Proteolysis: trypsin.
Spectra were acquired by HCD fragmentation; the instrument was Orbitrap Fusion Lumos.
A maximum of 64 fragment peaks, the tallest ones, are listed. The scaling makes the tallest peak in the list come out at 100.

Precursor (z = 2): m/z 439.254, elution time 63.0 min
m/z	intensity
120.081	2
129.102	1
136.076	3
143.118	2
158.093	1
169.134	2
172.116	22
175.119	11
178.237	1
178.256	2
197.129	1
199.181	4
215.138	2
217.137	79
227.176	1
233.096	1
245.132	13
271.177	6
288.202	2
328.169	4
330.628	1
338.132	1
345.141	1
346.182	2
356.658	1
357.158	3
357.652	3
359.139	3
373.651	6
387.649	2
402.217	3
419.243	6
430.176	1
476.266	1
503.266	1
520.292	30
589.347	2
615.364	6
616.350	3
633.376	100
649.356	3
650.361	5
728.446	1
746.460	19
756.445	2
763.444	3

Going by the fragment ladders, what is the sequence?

The precursor's neutral mass is 876.493 Da, given m/z 439.254 and charge 2+.

y ladder, read from the C-terminal end, beginning with water plus a proton (19.018):
y1 175.119: +156.101 = R
y2 288.202: +113.083 = L/I
y3 419.243: +131.041 = M
y4 520.292: +101.049 = T
y5 633.376: +113.084 = L/I
y6 746.460: +113.084 = L/I
End of the y ladder to MH+: 131.04 = M

For the matched peptide, MILTMIR, the calculated mass is 876.493 Da. Note that the steps do not separate L from I.

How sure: almost certain, 99%
Assigned peaks: y5 (633.376), a2 (217.137), y4 (520.292), y6 (746.460), b2 (245.132), y1 (175.119), y5-H2O (615.364), y3 (419.243), y2-NH3 (271.177), int. IL-CO (199.181), int. LTM-H2O (328.169), y3-NH3 (402.217), y5-NH3 (616.350), y2 (288.202), int. LTM (346.182), int. LT (215.138), int. IL (227.176), y4-NH3 (503.266), int. TM (233.096), y6-H2O (728.446), int. LT-H2O (197.129), y1-NH3 (158.093)